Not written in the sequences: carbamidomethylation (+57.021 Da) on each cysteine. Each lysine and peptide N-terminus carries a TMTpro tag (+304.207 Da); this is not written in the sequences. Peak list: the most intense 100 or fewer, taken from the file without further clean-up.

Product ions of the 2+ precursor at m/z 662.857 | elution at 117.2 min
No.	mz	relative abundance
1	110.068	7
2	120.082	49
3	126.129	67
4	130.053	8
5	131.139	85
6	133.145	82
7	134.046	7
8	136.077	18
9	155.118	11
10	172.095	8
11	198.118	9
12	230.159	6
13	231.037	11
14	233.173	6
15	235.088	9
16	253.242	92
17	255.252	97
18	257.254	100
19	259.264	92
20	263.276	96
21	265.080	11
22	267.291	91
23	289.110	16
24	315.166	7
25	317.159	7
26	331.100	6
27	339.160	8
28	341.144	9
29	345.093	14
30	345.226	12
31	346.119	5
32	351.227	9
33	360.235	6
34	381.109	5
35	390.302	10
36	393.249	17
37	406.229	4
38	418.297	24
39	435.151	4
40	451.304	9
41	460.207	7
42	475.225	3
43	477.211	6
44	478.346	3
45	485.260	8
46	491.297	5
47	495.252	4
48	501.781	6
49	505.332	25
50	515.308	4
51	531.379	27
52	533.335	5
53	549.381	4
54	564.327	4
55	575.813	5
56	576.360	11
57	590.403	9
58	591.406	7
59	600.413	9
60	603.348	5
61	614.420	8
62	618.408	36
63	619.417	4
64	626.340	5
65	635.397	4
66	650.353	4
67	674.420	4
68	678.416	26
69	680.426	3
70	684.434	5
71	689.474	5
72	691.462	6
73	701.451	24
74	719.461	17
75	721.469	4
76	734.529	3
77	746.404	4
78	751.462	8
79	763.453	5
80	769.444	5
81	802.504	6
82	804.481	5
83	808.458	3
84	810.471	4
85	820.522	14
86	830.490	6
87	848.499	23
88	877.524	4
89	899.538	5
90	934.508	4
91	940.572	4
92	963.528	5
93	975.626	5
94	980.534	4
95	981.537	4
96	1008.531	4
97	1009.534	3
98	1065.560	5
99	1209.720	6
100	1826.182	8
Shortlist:
#1 ISITECGQL: fairly confident, 90%
Modified residues: only the fixed ones
Formula: C50[13C]7H98N12[15N]2O19S
Calculated mass: 1323.7029 Da
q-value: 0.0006
Measured neutral mass: 1323.699 Da
Stretches of unproven order: Q8-L9
What each peak is: reporter ion at 126.129, reporter ion at 131.139, reporter ion at 133.145, a1 at 390.302, b1 at 418.297, y4 at 477.211, b2 at 505.332, b3 at 618.408, b3 13C at 619.417, a4 at 691.462, b4-H2O at 701.451, b4 at 719.461, b5-H2O at 830.490, b5 at 848.499, a6 at 980.534, a6 13C at 981.537, b6 at 1008.531, b6 13C at 1009.534, b7 at 1065.560

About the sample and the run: The sample was obtained from Cricetulus griseus. Proteolytic enzyme: trypsin. Measurements were performed with timsTOF Pro as the instrument.